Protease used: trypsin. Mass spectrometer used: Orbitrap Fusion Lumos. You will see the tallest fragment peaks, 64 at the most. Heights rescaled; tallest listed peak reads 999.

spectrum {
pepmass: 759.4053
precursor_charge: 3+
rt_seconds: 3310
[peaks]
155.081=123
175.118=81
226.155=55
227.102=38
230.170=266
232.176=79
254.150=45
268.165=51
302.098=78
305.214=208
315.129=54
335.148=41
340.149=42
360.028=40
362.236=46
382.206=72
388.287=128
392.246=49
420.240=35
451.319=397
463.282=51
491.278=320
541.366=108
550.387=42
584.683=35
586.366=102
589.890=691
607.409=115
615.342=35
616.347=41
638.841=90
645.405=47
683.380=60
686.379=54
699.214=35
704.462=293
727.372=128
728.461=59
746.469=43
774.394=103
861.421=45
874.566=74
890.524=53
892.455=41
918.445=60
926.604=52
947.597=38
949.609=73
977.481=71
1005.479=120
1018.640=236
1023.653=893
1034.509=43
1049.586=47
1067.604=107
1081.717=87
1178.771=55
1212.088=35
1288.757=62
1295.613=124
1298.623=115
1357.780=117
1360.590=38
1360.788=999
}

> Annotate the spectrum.
ion	m/z
y1	451.319
y2	550.387
y3	607.409
y4	704.462
y6	890.524
b1	362.236
b2	491.278
b5	774.394
b6	861.421
b7	918.445
b8	1005.479
a2	463.282
a8	977.481
int(PGV)	254.150
int(QGE)	315.129
int(PGVQ)	382.206
intact tag	305.214

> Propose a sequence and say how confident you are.
(+304.21)-GEPGESGSPGVQGEPGVK(+304.21), probability 0.99

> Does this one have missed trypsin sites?
None were missed.